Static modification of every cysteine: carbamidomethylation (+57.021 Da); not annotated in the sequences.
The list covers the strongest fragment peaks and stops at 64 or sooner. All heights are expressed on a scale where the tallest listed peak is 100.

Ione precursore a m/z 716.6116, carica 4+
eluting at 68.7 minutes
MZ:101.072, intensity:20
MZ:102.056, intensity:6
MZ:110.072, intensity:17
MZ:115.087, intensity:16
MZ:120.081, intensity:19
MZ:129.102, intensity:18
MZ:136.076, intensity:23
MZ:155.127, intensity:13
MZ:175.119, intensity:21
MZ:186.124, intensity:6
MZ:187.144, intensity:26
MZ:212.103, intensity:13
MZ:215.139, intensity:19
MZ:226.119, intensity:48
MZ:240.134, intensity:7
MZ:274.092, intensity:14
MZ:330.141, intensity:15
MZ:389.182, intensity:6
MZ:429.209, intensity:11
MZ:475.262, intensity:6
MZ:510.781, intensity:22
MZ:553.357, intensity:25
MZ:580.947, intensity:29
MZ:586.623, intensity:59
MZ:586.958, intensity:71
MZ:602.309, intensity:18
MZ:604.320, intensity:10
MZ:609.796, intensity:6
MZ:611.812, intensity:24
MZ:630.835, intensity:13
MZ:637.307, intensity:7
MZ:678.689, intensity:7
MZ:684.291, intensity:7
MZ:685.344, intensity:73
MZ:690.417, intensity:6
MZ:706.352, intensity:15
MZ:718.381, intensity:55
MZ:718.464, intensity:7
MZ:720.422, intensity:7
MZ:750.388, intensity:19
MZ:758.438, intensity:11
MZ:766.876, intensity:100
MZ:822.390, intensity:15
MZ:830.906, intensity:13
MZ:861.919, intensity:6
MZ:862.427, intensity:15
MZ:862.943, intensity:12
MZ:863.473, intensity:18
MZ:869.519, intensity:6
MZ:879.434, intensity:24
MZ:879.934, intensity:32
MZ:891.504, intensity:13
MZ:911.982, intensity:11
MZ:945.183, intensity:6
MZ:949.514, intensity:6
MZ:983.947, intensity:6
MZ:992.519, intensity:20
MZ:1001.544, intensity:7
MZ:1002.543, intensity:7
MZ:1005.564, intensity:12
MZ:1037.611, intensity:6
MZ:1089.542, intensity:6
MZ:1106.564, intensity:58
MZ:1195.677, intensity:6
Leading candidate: GSGLQGHIIENPQYFSDACVHHIKR - confident
Mods: only the fixed ones
Calculated mass: 2862.3984 Da
Precursor mass error: +6.6 ppm
Matched intensity: 65%
Taxon: Homo sapiens
Precursor neutral mass: 2862.417 Da
Stretches of unproven order: G1-H7, S16-D17, C19-V20, H22-K24
Labelled peaks: y1 = 175.119, y4 = 553.357, y5 = 690.417, y7 = 949.514, y7(2+) = 475.262, y8(2+) = 510.781, y10(2+) = 611.812, y11(2+) = 685.344, y12(2+) = 766.876, y13(2+) = 830.906, y14(2+) = 879.434, y14(3+) = 586.623, b7 = 637.307, b8 = 750.388, b9 = 863.473, b10 = 992.519, b11 = 1106.564, b12(2+) = 602.309, y13-NH3(2+) = 822.390, b11-NH3 = 1089.542, internal NP = 212.103, internal PQ = 226.119, internal PQY = 389.182, imm Q = 101.072, imm E = 102.056, imm H = 110.072, imm F = 120.081, imm Y = 136.076, y14(3+) 13C = 586.958, y14(2+) 13C = 879.934

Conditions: The origin of the sample is Homo sapiens. Conditions of this sample: strain: SH-SY5Y; material: cells; genotype: tetracycline-inducible TrkA expression, induced; treatment: NGF, unstimulated control (SILAC mix); method: Q Exactive, triple SILAC labelling; extract: TrkA interactome pull-down; silac time points: 0, 5, 10 min. The protease here was trypsin. The peptide ions were fragmented by HCD.